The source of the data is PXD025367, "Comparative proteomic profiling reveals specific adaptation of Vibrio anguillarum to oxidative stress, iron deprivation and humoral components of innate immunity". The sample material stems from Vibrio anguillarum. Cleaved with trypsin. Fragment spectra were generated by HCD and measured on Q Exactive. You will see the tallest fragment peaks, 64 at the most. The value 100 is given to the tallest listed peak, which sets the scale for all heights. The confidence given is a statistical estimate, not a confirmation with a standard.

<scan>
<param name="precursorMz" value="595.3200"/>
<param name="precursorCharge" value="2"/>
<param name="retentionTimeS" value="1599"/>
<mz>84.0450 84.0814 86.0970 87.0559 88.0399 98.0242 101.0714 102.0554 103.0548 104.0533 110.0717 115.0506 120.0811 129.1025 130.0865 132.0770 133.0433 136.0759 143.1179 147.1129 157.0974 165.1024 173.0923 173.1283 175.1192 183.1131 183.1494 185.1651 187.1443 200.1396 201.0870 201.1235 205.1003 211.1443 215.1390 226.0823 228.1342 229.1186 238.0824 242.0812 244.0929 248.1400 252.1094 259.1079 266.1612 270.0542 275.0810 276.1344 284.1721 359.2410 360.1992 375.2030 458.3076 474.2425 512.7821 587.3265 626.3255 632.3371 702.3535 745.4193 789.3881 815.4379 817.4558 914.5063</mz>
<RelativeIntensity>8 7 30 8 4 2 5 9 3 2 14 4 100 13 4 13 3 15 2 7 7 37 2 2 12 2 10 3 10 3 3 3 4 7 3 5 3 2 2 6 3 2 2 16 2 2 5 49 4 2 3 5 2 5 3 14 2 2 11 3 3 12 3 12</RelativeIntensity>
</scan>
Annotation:
84.05 Q-NH3 immonium
86.10 L/I immonium
87.06 N immonium
88.04 D immonium
101.07 Q immonium
120.08 F immonium
175.12 y1
200.14 QV-CO internal
201.12 LD-CO internal
228.13 QV internal
229.12 LD internal
248.14 a2
259.11 b2-NH3
276.13 b2
360.20 y3
375.20 b3
474.24 y4
512.78 y9-H2O++
587.33 y5
702.35 y6
815.44 y7
914.51 y8
Proposed peptide: FQVLDLNANR - firm
Modified residues: none | Molecular formula: C52H84N16O16 | Error: +0.3 ppm | Matched intensity: 57% | Cleavages seen: 7 of 9 | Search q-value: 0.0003 | Species: Vibrio anguillarum